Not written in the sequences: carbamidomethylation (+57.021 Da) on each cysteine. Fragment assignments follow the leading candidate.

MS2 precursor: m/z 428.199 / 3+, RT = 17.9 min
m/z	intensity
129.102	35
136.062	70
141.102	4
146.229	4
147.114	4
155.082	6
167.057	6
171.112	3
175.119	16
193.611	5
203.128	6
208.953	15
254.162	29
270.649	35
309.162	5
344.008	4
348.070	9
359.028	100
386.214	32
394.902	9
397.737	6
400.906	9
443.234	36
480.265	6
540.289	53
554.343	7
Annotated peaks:
175.119 → y1 +R
386.214 → y4 +PGG
193.611 → y4²⁺
443.234 → y5 +G
540.289 → y6 +P
270.649 → y6²⁺
254.162 → b2 +RP
155.082 → PG internal
What it could be:
- RPS[Phospho]GQHPGPGGR, 0.90
Elemental formula: C49H80N21O18P
Calculated mass: 1281.5728 Da
Share of listed intensity explained: 41%
Organism: Homo sapiens
Neutral mass: 1281.575 Da

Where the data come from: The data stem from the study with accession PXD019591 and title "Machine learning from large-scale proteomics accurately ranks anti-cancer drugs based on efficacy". Source species: Homo sapiens. Experimental condition: material: cancer cell line. Proteolysis was carried out with trypsin. The mass spectrometer used for acquisition was Q Exactive Plus.